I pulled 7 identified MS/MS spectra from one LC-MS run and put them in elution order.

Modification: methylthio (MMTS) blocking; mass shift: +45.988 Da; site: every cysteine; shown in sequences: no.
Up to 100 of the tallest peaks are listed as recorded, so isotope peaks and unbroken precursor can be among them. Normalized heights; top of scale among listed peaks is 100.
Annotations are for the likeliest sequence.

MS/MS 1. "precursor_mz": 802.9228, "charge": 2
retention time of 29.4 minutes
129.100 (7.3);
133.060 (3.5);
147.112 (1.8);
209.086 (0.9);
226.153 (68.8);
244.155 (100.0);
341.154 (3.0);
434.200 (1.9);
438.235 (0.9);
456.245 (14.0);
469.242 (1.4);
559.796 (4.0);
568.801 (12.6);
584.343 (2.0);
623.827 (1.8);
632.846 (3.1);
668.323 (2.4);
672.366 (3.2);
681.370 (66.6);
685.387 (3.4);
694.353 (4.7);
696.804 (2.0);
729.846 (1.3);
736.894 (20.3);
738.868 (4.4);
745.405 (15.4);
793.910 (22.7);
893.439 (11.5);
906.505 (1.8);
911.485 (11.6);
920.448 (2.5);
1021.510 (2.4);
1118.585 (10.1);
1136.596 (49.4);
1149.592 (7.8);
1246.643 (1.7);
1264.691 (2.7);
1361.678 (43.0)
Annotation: 147.112 is y1, 456.245 is y4, 584.343 is y5, 685.387 is y6, 911.485 is y8, 1136.596 is y10, 568.801 is y10 2+, 1264.691 is y11, 632.846 is y11 2+, 681.370 is y12 2+, 745.405 is y13 2+, 469.242 is b4, 694.353 is b6, 920.448 is b8, 1149.592 is b10, 1246.643 is b11, 623.827 is b11 2+, 1361.678 is b12, 438.235 is y4-H2O, 1118.585 is y10-H2O, 559.796 is y10-H2O 2+, 672.366 is y12-H2O 2+, 736.894 is y13-NH3 2+, 793.910 is prec-H2O 2+, 668.323 is internal PETKPD
Candidates:
#1 DQPKPQPETKPDPK	90%
Mass error: +6.5 ppm
Measured neutral mass: 1603.831 Da

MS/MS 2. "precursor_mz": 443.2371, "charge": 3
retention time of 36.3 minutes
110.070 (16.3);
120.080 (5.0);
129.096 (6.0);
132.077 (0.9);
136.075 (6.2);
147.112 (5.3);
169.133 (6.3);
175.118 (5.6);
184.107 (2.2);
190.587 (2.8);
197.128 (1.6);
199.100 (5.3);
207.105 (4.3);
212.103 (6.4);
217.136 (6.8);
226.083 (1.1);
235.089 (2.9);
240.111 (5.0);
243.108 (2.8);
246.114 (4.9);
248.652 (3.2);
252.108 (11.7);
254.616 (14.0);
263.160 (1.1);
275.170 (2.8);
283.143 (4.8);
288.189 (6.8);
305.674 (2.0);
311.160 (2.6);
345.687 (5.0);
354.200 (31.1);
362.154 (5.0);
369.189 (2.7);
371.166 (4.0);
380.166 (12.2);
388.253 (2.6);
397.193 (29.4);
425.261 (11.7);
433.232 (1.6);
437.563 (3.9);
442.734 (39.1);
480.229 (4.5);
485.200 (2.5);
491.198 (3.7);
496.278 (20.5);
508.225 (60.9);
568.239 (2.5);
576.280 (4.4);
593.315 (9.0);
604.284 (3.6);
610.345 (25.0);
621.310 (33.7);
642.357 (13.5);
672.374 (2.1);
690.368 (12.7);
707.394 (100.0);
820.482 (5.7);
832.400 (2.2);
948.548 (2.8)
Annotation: 175.118 is y1, 425.261 is y3, 248.652 is y4 2+, 610.345 is y5, 305.674 is y5 2+, 707.394 is y6, 354.200 is y6 2+, 820.482 is y7, 252.108 is b2, 380.166 is b3, 190.587 is b3 2+, 508.225 is b4, 254.616 is b4 2+, 621.310 is b5, 311.160 is b5 2+, 832.400 is b7, 593.315 is y5-NH3, 690.368 is y6-NH3, 345.687 is y6-NH3 2+, 362.154 is b3-H2O, 491.198 is b4-NH3, 604.284 is b5-NH3, 480.229 is a4, 437.563 is prec-NH3 3+, 184.107 is internal PN-CO, 212.103 is internal PN, 243.108 is internal NQ, 371.166 is internal NQQ, 110.070 is imm(H)
Candidates:
#1 HNQQLPNAHLR	99%
Mass error: -0.8 ppm
Measured neutral mass: 1326.689 Da

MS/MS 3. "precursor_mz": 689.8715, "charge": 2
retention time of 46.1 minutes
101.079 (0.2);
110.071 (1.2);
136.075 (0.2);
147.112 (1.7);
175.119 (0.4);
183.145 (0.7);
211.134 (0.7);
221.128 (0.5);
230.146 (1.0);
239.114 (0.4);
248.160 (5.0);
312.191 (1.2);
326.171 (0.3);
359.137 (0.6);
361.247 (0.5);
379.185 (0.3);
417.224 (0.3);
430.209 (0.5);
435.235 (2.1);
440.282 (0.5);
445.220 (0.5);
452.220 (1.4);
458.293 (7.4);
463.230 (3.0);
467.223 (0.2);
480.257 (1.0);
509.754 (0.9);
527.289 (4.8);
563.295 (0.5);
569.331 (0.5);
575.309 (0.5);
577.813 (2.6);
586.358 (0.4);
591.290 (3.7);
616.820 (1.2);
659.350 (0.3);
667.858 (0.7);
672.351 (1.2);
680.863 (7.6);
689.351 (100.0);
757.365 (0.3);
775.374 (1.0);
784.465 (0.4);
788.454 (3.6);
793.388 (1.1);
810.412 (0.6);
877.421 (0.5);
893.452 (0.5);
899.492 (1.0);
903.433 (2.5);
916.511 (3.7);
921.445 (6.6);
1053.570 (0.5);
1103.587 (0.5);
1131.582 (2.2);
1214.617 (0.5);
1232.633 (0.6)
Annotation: 147.112 is y1, 248.160 is y2, 361.247 is y3, 458.293 is y4, 586.358 is y5, 788.454 is y7, 916.511 is y8, 1053.570 is y9, 527.289 is y9 2+, 577.813 is y10 2+, 326.171 is b3, 463.230 is b4, 591.290 is b5, 793.388 is b7, 921.445 is b8, 509.754 is b9 2+, 1131.582 is b10, 1232.633 is b11, 616.820 is b11 2+, 569.331 is y5-NH3, 899.492 is y8-NH3, 445.220 is b4-H2O, 775.374 is b7-H2O, 903.433 is b8-H2O, 452.220 is b8-H2O 2+, 1214.617 is b11-H2O, 435.235 is a4, 563.295 is a5, 893.452 is a8, 1103.587 is a10, 680.863 is prec-H2O 2+, 239.114 is internal TH, 312.191 is internal PLT, 480.257 is internal ITHQ, 110.071 is imm(H)
Candidates:
#1 [-17.0265]-QITHQTTQPLTK	99%
Mass error: +2.3 ppm
Measured neutral mass: 1377.728 Da

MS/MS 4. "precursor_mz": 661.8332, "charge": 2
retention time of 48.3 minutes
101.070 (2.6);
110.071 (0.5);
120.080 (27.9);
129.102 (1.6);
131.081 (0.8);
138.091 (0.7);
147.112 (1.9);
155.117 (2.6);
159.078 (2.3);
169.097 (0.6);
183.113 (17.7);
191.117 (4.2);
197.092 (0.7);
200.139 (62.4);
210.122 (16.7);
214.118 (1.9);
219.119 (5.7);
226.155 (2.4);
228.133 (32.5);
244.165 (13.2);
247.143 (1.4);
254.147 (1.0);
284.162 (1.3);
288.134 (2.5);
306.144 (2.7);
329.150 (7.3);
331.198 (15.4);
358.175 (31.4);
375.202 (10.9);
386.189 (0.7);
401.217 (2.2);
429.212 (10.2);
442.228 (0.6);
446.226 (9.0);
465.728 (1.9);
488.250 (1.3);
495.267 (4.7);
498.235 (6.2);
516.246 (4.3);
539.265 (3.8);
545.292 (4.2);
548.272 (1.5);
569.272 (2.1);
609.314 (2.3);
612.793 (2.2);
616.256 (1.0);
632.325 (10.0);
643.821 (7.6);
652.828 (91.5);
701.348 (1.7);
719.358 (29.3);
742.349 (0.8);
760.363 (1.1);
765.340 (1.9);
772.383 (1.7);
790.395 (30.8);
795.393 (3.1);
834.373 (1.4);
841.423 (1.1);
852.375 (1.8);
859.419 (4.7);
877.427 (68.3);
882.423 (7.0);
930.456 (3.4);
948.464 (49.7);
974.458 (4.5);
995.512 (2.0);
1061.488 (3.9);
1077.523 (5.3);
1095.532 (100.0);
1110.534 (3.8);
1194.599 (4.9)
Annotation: 147.112 is y1, 244.165 is y2, 331.198 is y3, 446.226 is y4, 545.292 is y5, 632.325 is y6, 719.358 is y7, 790.395 is y8, 948.464 is y10, 1095.532 is y11, 548.272 is y11 2+, 1194.599 is y12, 228.133 is b2, 375.202 is b3, 129.102 is y1-H2O, 226.155 is y2-H2O, 701.348 is y7-H2O, 772.383 is y8-H2O, 930.456 is y10-H2O, 465.728 is y10-H2O 2+, 1077.523 is y11-H2O, 539.265 is y11-H2O 2+, 210.122 is b2-H2O, 358.175 is b3-NH3, 429.212 is b4-NH3, 516.246 is b5-NH3, 760.363 is b8-H2O, 974.458 is b10-H2O, 1061.488 is b11-H2O, 101.070 is a1, 200.139 is a2, 652.828 is prec-H2O 2+, 131.081 is internal AS-CO, 159.078 is internal AS, 247.143 is internal VF, 288.134 is internal FAS-H2O, 306.144 is internal FAS, 120.080 is imm(F)
Candidates:
#1 QVFASASSVDSPK	99%
Mass error: +0.3 ppm
Measured neutral mass: 1321.652 Da

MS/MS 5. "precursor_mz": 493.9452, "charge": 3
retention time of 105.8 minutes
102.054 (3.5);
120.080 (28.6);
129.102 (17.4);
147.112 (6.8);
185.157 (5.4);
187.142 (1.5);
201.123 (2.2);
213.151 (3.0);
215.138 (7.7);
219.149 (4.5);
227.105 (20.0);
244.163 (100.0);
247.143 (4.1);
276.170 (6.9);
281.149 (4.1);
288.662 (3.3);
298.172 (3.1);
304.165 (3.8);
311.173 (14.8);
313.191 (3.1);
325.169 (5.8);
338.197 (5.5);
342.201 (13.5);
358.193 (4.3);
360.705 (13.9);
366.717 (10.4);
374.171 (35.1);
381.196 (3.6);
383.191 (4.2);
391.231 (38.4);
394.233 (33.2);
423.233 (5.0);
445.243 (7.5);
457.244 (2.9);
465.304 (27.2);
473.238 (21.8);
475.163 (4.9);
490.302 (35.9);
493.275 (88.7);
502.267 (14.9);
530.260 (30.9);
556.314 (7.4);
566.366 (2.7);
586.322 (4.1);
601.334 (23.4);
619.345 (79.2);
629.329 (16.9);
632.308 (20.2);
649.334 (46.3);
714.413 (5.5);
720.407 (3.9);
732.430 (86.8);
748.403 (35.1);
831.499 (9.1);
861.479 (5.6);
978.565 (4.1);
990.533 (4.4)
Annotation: 147.112 is y1, 244.163 is y2, 391.231 is y3, 490.302 is y4, 619.345 is y5, 732.430 is y6, 366.717 is y6 2+, 831.499 is y7, 978.565 is y8, 276.170 is b2, 502.267 is b4, 649.334 is b5, 325.169 is b5 2+, 748.403 is b6, 861.479 is b7, 990.533 is b8, 129.102 is y1-H2O, 601.334 is y5-H2O, 714.413 is y6-H2O, 632.308 is b5-NH3, 720.407 is a6, 219.149 is internal FV-CO, 247.143 is internal FV, 342.201 is internal VLE, 374.171 is internal PEF, 473.238 is internal PEFV, 586.322 is internal PEFVL, 102.054 is imm(E), 120.080 is imm(F)
Candidates:
#1 FKPEFVLEVFPK	99%
Mass error: -2.4 ppm
Measured neutral mass: 1478.814 Da

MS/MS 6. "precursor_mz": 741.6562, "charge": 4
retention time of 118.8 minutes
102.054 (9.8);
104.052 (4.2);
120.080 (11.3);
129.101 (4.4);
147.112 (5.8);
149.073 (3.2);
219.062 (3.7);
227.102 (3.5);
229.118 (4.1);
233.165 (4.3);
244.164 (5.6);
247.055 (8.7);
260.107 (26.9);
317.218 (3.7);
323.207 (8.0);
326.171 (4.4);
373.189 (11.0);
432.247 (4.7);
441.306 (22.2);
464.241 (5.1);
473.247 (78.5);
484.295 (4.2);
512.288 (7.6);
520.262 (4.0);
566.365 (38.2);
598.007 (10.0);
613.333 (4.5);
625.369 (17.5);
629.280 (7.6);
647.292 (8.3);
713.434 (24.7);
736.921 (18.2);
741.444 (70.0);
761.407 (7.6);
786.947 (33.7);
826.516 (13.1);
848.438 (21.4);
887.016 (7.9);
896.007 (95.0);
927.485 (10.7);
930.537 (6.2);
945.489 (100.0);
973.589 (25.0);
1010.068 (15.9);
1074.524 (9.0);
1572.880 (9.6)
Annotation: 147.112 is y1, 317.218 is y3, 432.247 is y4, 761.407 is y7, 848.438 is y8, 945.489 is y9, 473.247 is y9 2+, 1074.524 is y10, 260.107 is b2, 373.189 is b3, 520.262 is b4, 896.007 is b16 2+, 1010.068 is b18 2+, 129.101 is y1-H2O, 927.485 is y9-H2O, 464.241 is y9-H2O 2+, 887.016 is b16-H2O 2+, 227.102 is internal EP, 229.118 is internal LD, 326.171 is internal VEP, 629.280 is internal PSDTID, 102.054 is imm(E), 104.052 is imm(M), 120.080 is imm(F)
Candidates:
#1 MQIFVKTLTGKTITLDVEPSDTIDAVK	90%
Mass error: +0.7 ppm
Measured neutral mass: 2962.596 Da

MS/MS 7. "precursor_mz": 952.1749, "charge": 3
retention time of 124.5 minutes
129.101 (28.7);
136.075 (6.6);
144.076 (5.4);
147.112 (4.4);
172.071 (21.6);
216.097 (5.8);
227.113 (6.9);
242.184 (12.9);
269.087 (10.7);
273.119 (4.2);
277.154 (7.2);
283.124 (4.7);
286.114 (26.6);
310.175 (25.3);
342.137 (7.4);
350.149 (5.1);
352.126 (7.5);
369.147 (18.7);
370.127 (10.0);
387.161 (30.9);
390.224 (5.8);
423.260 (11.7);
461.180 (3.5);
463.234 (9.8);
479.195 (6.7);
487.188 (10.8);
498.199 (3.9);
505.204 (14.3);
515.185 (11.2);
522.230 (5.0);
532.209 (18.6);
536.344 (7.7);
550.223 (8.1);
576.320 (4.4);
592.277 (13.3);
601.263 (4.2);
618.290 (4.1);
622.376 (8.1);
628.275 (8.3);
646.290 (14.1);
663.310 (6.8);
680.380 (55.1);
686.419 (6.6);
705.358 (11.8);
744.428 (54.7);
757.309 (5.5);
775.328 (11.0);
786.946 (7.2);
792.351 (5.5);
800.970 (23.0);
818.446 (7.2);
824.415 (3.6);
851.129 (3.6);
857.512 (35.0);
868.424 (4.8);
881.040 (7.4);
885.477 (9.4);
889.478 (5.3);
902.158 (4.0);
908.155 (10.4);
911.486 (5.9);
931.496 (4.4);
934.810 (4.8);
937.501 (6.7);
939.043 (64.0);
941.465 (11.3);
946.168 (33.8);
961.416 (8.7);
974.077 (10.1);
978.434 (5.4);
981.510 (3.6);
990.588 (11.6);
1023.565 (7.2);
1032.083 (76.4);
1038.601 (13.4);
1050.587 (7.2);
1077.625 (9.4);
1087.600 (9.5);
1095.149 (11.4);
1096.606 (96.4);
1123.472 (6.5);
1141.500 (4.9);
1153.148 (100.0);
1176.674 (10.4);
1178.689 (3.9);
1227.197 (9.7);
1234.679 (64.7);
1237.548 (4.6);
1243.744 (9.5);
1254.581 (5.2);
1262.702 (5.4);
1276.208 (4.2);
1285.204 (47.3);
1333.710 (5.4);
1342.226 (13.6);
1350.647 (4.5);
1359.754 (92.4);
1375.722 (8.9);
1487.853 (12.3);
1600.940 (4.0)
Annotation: 147.112 is y1, 310.175 is y2, 663.310 is y5, 889.478 is y7, 1359.754 is y11, 680.380 is y11 2+, 1600.940 is y13, 800.970 is y13 2+, 857.512 is y14 2+, 1141.500 is b10, 1254.581 is b11, 1096.606 is b19 2+, 129.101 is y1-H2O, 646.290 is y5-NH3, 1087.600 is b19-H2O 2+, 946.168 is prec-H2O 3+, 136.075 is imm(Y)
Candidates:
#1 EISAQTFSYNLKINLSRIISHEYK	85%
#2 something else	15%
Mass error: +0.1 ppm
Measured neutral mass: 2853.503 Da

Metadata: The origin of the sample is Paramecium triaurelia. The sample: strain: 51; material: whole cells; time: about 1.5 h before onset of autogamy; extract: anti-FLAG immunoprecipitation. The digestion used trypsin. Data were collected on LTQ Orbitrap Elite.